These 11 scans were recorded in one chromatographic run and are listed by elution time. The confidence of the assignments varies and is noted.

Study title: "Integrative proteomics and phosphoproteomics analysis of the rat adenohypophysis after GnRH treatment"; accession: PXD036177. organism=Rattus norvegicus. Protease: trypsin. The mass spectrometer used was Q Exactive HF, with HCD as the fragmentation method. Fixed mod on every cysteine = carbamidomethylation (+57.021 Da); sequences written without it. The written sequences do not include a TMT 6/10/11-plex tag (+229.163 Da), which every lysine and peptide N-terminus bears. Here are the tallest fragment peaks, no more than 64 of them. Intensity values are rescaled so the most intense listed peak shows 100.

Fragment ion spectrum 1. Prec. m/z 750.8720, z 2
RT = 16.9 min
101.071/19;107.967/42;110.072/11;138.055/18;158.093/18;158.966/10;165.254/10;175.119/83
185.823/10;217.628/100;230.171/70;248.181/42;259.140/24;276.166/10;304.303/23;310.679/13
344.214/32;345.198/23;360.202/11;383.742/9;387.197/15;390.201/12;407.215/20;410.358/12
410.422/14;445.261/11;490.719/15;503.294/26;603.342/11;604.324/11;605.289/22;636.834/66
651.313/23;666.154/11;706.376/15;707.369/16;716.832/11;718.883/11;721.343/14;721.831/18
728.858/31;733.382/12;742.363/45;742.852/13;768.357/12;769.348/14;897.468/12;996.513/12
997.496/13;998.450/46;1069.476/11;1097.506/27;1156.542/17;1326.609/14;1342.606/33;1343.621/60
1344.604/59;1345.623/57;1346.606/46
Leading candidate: NCTYTQ(+0.98)VQTR - secure
Calculated monoisotopic mass: 1499.7241 Da
Matched intensity: 33%
Bonds covered: 8 of 9
Precursor neutral mass: 1499.729 Da
Residues whose order the peaks leave open: T5-Q6
Interpreted peaks: {"101.07": "immonium Q", "158.09": "y1-NH3", "175.12": "y1", "230.17": "cleaved tag", "259.14": "y2-NH3", "276.17": "y2", "344.21": "b1", "387.20": "y3-NH3", "503.29": "y4", "605.29": "b3", "733.38": "y6", "742.36": "precursor-NH3^2+", "768.36": "b4", "997.50": "y8", "998.45": "b6", "1097.51": "b7", "1326.61": "b9"}

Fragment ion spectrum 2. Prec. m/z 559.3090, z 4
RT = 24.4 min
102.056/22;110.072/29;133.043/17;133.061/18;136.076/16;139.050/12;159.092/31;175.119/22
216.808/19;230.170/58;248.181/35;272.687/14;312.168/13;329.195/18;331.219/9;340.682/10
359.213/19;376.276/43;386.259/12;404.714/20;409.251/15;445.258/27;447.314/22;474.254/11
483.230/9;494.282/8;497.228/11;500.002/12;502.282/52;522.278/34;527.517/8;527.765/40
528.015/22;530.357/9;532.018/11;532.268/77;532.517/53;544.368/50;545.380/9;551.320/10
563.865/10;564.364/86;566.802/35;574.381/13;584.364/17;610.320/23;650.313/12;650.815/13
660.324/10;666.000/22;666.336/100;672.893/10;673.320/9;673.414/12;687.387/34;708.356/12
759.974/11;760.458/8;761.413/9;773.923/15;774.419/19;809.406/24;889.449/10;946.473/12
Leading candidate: AGSLESDGCPKEPAK selected as M+1 - secure
Calculated monoisotopic mass: 2232.2029 Da
Matched intensity: 32%
Bonds covered: 10 of 14
Precursor neutral mass: 2233.207 Da (M+1 peak)
Residues whose order the peaks leave open: A1-S3, L4-E5, P10-K11
Interpreted peaks: {"102.06": "immonium E", "133.04": "immonium C(cam)", "230.17": "cleaved tag", "272.69": "y3^2+", "376.28": "y1", "445.26": "b3", "447.31": "y2", "544.37": "y3", "564.36": "y6^2+", "584.36": "internal PKE", "672.89": "y8^2+", "673.41": "y4", "687.39": "b5", "773.92": "y10^2+", "774.42": "b6", "889.45": "b7", "946.47": "b8"}

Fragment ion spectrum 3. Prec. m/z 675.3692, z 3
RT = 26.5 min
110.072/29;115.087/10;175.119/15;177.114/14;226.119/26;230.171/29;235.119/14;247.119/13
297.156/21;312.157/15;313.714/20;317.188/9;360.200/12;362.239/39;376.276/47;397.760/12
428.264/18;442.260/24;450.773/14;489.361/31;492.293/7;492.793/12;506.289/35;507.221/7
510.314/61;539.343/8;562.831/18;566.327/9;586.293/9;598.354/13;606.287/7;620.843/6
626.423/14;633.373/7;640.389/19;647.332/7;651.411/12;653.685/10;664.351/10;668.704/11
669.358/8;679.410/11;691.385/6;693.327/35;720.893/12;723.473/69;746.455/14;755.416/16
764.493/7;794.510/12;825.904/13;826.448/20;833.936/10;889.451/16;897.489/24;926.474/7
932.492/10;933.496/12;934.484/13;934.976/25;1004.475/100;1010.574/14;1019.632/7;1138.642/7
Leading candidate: DSSSSPVDPQAPHIK selected as M+1 - secure
Calculated monoisotopic mass: 2022.0788 Da
Matched intensity: 52%
Bonds covered: 8 of 14
Precursor neutral mass: 2023.086 Da (M+1 peak)
Residues whose order the peaks leave open: D1-S5, P6-V7, P9-Q10
Interpreted peaks: {"110.07": "immonium H", "226.12": "internal PQ", "230.17": "cleaved tag", "235.12": "internal PH", "297.16": "internal PQA", "312.16": "internal PVD", "313.71": "y3^2+", "362.24": "y4^2+", "376.28": "y1", "397.76": "y5^2+", "489.36": "y2", "510.31": "y7^2+", "626.42": "y3", "669.36": "precursor-NH3^3+", "693.33": "b5", "723.47": "y4", "794.51": "y5", "889.45": "b7", "1004.48": "b8", "1019.63": "y7"}

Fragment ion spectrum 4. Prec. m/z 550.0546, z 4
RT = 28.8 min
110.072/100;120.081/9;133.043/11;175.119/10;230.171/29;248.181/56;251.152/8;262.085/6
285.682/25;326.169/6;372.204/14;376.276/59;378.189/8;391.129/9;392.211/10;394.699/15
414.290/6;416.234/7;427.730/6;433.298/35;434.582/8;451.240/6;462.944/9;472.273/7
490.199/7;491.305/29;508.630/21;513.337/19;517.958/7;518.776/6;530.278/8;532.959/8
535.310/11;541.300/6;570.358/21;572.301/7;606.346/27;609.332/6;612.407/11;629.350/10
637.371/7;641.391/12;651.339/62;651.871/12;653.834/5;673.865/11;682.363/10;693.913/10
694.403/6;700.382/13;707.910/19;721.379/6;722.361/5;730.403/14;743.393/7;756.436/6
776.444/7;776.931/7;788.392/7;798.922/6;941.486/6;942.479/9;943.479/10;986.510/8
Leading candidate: ALLNN(+0.98)SHYYHLAHGK - uncertain; alternatively ALLN(+0.98)NSHYYHLAHGK - outside chance
Positional isomers that this scan does not fully resolve.
Precursor neutral mass: 2196.189 Da
Interpreted peaks (top candidate): {"110.07": "immonium H", "230.17": "cleaved tag", "285.68": "y3^2+", "376.28": "y1", "414.29": "b2", "433.30": "y2", "570.36": "y3", "572.30": "b8^2+", "609.33": "y8^2+", "641.39": "y4", "653.83": "b9^2+", "721.38": "y10^2+", "722.36": "b10^2+", "756.44": "b5"}

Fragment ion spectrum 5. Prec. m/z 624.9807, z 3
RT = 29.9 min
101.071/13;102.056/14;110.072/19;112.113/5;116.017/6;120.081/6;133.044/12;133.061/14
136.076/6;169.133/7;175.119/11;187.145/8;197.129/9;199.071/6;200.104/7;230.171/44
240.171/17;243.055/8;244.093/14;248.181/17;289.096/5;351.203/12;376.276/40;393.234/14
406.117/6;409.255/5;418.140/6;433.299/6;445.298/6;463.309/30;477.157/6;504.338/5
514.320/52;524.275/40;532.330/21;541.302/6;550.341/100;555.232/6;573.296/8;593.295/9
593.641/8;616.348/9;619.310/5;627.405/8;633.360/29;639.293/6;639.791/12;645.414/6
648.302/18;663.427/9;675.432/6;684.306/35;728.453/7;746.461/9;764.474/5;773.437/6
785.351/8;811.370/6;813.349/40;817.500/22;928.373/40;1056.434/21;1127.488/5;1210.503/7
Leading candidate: YMCEN(-17.03)QATISSK - uncertain; alternatively YMCENQ(-17.03)ATISSK - outside chance
Positional isomers that this scan does not fully resolve.
Precursor neutral mass: 1871.920 Da
Interpreted peaks (top candidate): {"101.07": "immonium Q", "102.06": "immonium E", "133.04": "immonium C(cam)", "136.08": "immonium Y", "200.10": "internal QA", "230.17": "cleaved tag", "376.28": "y1", "393.23": "b1", "409.26": "y6-H2O^2+", "445.30": "y2-H2O", "463.31": "y2", "524.28": "b2", "532.33": "y3-H2O", "550.34": "y3", "619.31": "precursor-NH3^3+", "645.41": "y4-H2O", "663.43": "y4", "684.31": "b3", "746.46": "y5-H2O", "764.47": "y5", "785.35": "a4", "813.35": "b4", "817.50": "y6-H2O", "1210.50": "b8"}

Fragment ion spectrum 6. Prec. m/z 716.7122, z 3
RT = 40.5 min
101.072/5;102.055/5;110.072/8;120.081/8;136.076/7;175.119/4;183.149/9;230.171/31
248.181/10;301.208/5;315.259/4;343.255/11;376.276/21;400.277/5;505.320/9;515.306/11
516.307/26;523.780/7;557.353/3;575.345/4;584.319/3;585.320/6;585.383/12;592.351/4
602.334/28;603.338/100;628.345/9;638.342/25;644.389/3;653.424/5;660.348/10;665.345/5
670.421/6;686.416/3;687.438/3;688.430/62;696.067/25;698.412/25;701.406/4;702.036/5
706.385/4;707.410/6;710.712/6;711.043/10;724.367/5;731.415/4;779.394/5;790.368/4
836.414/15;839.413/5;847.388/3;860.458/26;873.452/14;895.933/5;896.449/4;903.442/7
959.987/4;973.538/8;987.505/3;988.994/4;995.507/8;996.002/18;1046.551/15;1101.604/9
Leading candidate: unknown
Precursor neutral mass: 2147.115 Da

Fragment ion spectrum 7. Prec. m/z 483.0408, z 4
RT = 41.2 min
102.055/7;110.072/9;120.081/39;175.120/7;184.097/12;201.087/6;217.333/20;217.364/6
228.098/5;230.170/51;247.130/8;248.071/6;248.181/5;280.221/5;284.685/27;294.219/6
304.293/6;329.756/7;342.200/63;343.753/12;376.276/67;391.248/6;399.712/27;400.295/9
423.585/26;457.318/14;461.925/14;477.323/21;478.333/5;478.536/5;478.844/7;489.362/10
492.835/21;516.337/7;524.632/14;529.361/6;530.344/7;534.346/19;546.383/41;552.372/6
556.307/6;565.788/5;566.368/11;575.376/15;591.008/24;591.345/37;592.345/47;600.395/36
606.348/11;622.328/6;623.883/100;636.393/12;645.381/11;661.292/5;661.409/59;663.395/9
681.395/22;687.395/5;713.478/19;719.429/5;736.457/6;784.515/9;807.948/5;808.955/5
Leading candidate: KVINAFDDGLK with a sodium ion in place of a proton (+21.982 Da) (unlocalised) - probable
Precursor neutral mass: 1928.134 Da
Interpreted peaks: {"120.08": "immonium F", "230.17": "cleaved tag", "294.22": "b1^2+", "342.20": "y4^2+", "343.75": "b2^2+", "376.28": "y1", "399.71": "y5^2+", "400.30": "b3^2+", "457.32": "b4^2+", "478.54": "precursor-H2O^4+", "489.36": "y2", "492.84": "b5^2+", "529.36": "y3-NH3", "546.38": "y3", "565.79": "y8^2+", "566.37": "b6^2+", "622.33": "y9^2+", "623.88": "b7^2+"}

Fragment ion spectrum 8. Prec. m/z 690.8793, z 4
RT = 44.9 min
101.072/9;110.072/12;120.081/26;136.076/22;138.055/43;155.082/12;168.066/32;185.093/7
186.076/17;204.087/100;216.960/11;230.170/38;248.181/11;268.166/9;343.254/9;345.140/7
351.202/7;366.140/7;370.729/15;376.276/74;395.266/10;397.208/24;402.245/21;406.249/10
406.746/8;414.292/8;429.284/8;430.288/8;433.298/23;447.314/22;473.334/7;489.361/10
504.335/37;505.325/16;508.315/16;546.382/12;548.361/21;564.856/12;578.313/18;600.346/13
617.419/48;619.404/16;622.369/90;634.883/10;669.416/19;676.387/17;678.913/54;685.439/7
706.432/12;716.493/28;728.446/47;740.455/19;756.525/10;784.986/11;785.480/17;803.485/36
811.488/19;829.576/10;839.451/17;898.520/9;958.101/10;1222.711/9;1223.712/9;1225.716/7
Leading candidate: IAPSAAASQELYEPGLEPSATAK selected as M+1 - secure
Calculated monoisotopic mass: 2758.4795 Da
Matched intensity: 33%
Bonds covered: 13 of 22
Precursor neutral mass: 2759.488 Da (M+1 peak)
Residues whose order the peaks leave open: P3-A5, Q9-E13, P14-E17
Interpreted peaks: {"101.07": "immonium Q", "136.08": "immonium Y", "230.17": "cleaved tag", "268.17": "internal PGL", "343.25": "b1", "345.14": "internal SQE", "376.28": "y1", "397.21": "internal EPGL", "402.25": "y6^2+", "414.29": "b2", "430.29": "y2-NH3", "447.31": "y2", "548.36": "y3", "600.35": "y10^2+", "619.40": "y4", "669.42": "b5", "706.43": "y5", "740.46": "b6", "785.48": "y6-H2O", "803.49": "y6", "811.49": "b7", "898.52": "b8"}

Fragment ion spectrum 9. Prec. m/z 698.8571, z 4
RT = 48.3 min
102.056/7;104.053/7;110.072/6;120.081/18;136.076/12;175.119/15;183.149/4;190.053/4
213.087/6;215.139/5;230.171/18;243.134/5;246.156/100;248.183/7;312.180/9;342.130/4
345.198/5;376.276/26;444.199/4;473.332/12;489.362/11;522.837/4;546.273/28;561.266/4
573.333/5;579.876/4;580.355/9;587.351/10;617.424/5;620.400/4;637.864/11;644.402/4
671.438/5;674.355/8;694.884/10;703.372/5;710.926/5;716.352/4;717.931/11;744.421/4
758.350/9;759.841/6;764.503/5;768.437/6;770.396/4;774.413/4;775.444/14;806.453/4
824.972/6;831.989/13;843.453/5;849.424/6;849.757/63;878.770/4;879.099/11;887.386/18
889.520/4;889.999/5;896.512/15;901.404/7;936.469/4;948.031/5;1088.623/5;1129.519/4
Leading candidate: no reliable match
Precursor neutral mass: 2791.399 Da

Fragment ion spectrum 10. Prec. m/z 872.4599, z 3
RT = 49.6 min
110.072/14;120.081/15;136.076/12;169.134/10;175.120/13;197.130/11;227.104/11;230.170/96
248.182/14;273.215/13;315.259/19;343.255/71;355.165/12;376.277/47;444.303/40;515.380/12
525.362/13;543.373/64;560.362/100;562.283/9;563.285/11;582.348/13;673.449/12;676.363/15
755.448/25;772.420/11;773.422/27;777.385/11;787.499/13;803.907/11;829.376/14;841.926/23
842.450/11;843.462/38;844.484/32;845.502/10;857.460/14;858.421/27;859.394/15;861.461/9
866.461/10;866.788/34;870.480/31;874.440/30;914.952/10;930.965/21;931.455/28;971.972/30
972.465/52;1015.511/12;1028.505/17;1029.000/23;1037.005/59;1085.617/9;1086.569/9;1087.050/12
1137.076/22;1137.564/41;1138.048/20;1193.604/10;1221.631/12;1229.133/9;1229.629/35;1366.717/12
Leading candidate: not identified
Precursor neutral mass: 2614.358 Da

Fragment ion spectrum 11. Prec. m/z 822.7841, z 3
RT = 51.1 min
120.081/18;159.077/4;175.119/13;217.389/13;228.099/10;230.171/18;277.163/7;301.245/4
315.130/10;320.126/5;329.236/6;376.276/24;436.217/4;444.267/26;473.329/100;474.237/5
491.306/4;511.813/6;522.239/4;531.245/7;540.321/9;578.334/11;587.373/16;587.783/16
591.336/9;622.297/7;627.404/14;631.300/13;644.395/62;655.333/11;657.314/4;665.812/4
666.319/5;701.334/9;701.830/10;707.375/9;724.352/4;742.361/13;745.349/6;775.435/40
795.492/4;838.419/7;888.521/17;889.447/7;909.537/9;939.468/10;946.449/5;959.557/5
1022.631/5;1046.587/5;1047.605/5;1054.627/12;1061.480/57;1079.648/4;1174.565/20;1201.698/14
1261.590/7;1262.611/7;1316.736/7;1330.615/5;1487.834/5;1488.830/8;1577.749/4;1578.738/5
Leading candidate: LGINPANIGFSTLTMESDK - probable
Calculated monoisotopic mass: 2465.3242 Da
Matched intensity: 17%
Bonds covered: 11 of 18
Precursor neutral mass: 2465.330 Da
Cleavage: one end was not made by the enzyme
Residues whose order the peaks leave open: L1-N4, P5-A6, F10-L13
Interpreted peaks: {"120.08": "immonium F", "230.17": "cleaved tag", "376.28": "y1", "491.31": "y2", "578.33": "y3", "627.40": "b4", "707.38": "y4", "795.49": "b6", "838.42": "y5", "909.54": "b7", "939.47": "y6", "1022.63": "b8", "1079.65": "b9"}